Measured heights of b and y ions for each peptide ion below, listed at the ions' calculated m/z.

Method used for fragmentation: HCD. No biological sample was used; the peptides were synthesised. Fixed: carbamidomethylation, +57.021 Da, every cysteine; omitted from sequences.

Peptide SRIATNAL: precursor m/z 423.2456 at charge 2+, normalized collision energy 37
132.102 75 y1
203.139 17 y2
214.634 1 b4(2+)
244.140 30 b2
265.158 3 b5(2+)
317.182 1 y3
322.180 1 b6(2+)
357.224 17 b3
357.698 3 b7(2+)
428.262 39 b4
529.309 26 b5
643.352 100 b6
714.389 8 b7

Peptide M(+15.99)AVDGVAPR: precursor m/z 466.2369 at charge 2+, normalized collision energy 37
175.119 12 y1
219.080 30 b2
272.172 17 y2
318.148 18 b3
343.209 23 y3
433.175 1 b4
442.277 7 y4
490.197 1 b5
499.299 100 y5
614.326 69 y6
713.394 31 y7
784.431 12 y8

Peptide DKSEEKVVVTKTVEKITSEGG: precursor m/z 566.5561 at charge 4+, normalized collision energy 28
133.061 100 y2
244.129 26 b2
408.709 48 b7(2+)
448.917 15 b12(3+)
458.243 17 b8(2+)
460.204 27 b4
558.301 37 b10(2+)
589.246 20 b5
602.007 24 y17(3+)
622.348 41 b11(2+)
625.335 22 y12(2+)
639.030 19 b17(3+)
668.040 34 b18(3+)
674.032 96 y19(3+)
674.870 68 y13(2+)
691.362 23 y7
711.055 45 b19(3+)
717.341 31 b6
724.404 98 y14(2+)
730.062 13 b20(3+)
773.938 44 y15(2+)
816.410 15 b7
820.405 26 y8
907.517 12 b16(2+)
919.473 14 y9
1020.521 13 y10

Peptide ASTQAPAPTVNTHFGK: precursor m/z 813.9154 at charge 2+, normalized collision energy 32
147.113 2 y1
159.076 4 b2
204.134 3 y2
260.124 1 b3
351.203 5 y3
388.183 13 b4
459.220 16 b5
488.262 8 y4
500.764 15 y9(2+)
536.283 2 y10(2+)
556.273 2 b6
584.809 9 y11(2+)
589.309 5 y5
620.328 5 y12(2+)
627.310 2 b7
684.357 1 y13(2+)
703.352 11 y6
802.421 5 y7
903.468 3 y8
1000.521 38 y9
1071.558 8 y10
1168.611 100 y11
1239.648 16 y12
1276.628 1 b13

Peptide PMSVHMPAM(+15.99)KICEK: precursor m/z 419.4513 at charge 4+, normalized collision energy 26
147.113 18 y1
229.101 3 b2
276.634 59 b5(2+)
316.133 9 b3
331.502 12 y8(3+)
342.154 11 b6(2+)
375.182 6 y9(3+)
412.704 3 y6(2+)
415.201 17 b4
420.868 6 y10(3+)
426.199 9 b8(2+)
436.186 19 y3
448.222 10 y7(2+)
453.891 2 y11(3+)
482.902 12 y12(3+)
496.749 100 y8(2+)
499.716 5 b9(2+)
526.582 23 y13(3+)
549.270 19 y4
552.260 48 b5
562.269 15 y9(2+)
630.799 6 y10(2+)
677.365 9 y5
683.300 6 b6
723.849 7 y12(2+)
824.400 7 y6
895.438 6 y7
992.490 6 y8

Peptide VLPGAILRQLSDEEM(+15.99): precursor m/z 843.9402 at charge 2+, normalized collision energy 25
166.053 71 y1
213.160 60 b2
295.096 16 y2
424.138 6 y3
551.355 7 b6
626.197 10 y5
737.864 100 y13(2+)
761.417 11 b14(2+)
1023.441 11 y8
1061.683 16 b10
1136.525 7 y9
1148.715 8 b11
1263.742 6 b12
1392.785 11 b13
1521.827 9 b14

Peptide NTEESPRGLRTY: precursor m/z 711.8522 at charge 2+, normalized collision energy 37
182.081 27 y1
216.098 93 b2
345.140 19 b3
431.748 33 y7(2+)
439.230 14 y3
474.183 12 b4
475.264 100 y8(2+)
539.786 70 y9(2+)
552.314 7 y4
561.215 3 b5
570.791 58 b10(2+)
604.307 16 y10(2+)
609.336 56 y5
621.315 30 b11(2+)
654.831 14 y11(2+)
814.369 11 b7
862.489 7 y7
871.390 4 b8
949.521 5 y8
984.474 7 b9
1078.564 4 y9
1207.607 4 y10

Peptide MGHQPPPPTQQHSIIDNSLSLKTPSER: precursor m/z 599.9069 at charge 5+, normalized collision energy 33
175.119 20 y1
227.597 5 b4(2+)
276.123 47 b5(2+)
295.151 2 y5(2+)
304.162 2 y2
324.650 100 b6(2+)
326.128 16 b3
344.201 2 y9(3+)
373.176 16 b7(2+)
415.740 3 y7(2+)
446.212 2 b12(3+)
454.187 51 b4
459.256 17 y8(2+)
472.226 4 b9(2+)
488.246 54 y4
515.798 10 y9(2+)
551.240 91 b5
589.294 65 y5
600.285 40 b11(2+)
616.336 18 y11(2+)
648.292 21 b6
673.849 10 y12(2+)
685.027 3 y18(3+)
717.389 45 y6
718.710 15 y19(3+)
730.391 14 y13(2+)
751.061 72 y20(3+)
760.379 4 b21(3+)
783.412 54 y21(3+)
786.933 5 y14(2+)
815.763 6 y22(3+)
830.449 34 y15(2+)
830.473 34 y7
848.114 4 y23(3+)
898.979 15 y16(2+)
917.505 43 y8
963.008 3 y17(2+)
1027.037 3 y18(2+)
1030.589 8 y9
1077.561 3 y19(2+)
1083.523 2 b20(2+)
1117.621 6 y10
1231.664 5 y11
1346.679 5 b25(2+)
1346.691 5 y12
1459.775 3 y13

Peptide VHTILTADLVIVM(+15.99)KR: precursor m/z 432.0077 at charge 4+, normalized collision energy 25
175.119 15 y1
237.135 30 b2
333.203 16 b6(2+)
338.182 34 b3
381.239 42 y6(2+)
426.235 32 b8(2+)
437.781 59 y7(2+)
450.249 13 y3
451.266 60 b4
495.294 100 y8(2+)
530.813 90 y9(2+)
549.318 46 y4
564.350 48 b5
581.337 93 y10(2+)
662.402 59 y5
761.470 19 y6

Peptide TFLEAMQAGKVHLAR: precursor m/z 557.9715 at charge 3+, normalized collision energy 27
175.119 4 y1
246.156 1 y2
248.653 1 y4(2+)
249.123 27 b2
359.240 1 y3
362.207 5 b3
362.235 1 y6(2+)
390.746 1 y7(2+)
426.264 2 y8(2+)
490.293 3 y9(2+)
491.250 2 b4
496.299 3 y4
539.273 2 b10(2+)
555.814 10 y10(2+)
562.287 1 b5
591.332 24 y11(2+)
595.367 2 y5
655.854 45 y12(2+)
657.337 1 b12(2+)
712.396 100 y13(2+)
713.879 1 b13(2+)
780.484 3 y7
785.930 5 y14(2+)
851.521 3 y8
979.580 1 y9

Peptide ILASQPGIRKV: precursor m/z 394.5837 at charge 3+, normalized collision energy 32
118.086 2 y1
227.175 6 b2
246.181 1 y2
298.213 1 b3
335.224 13 y6(2+)
399.253 1 y7(2+)
402.282 3 y3
442.769 2 y8(2+)
478.288 4 y9(2+)
515.366 2 y4
534.830 2 y10(2+)
572.388 10 y5
669.441 100 y6
780.461 5 b8
797.499 4 y7
884.531 8 y8
955.568 3 y9

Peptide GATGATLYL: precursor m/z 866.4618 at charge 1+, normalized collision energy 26
230.114 13 b3
287.135 6 b4
295.165 34 y2
358.172 30 b5
459.220 61 b6
509.297 24 y4
572.304 100 b7
580.334 1 y5
637.356 4 y6
735.367 59 b8
738.403 12 y7